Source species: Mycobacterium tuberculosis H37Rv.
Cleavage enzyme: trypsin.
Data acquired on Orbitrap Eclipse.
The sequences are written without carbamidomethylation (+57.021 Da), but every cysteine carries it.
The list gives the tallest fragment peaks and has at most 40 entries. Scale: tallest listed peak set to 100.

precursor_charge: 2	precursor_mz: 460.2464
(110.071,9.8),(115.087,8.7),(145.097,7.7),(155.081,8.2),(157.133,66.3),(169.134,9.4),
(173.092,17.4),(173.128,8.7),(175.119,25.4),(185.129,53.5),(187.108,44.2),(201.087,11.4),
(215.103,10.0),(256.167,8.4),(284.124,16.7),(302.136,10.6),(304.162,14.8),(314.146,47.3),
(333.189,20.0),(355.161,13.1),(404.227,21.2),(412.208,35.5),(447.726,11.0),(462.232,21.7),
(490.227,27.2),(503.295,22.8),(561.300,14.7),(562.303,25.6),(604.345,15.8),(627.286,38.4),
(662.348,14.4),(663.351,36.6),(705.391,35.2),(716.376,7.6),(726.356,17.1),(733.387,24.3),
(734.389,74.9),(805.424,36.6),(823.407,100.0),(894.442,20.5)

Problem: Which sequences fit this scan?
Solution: DVTTVASAR, very high

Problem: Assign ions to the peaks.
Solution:
| m/z | ion |
|---|---|
| 187.108 | a2 |
| 705.391 | y7 |
| 175.119 | y1 |
| 503.295 | y5 |
| 404.227 | y4 |
| 333.189 | y3 |
| 604.345 | y6 |
| 215.103 | b2 |
Probable co-eluting peptide: IAAETAPVHGEER, 3+, precursor 460.57. Ions: b2 185.129, b3 256.167, y2 304.162, y4 490.227, y5 627.286, y6 726.356, y7 823.407, y8 894.442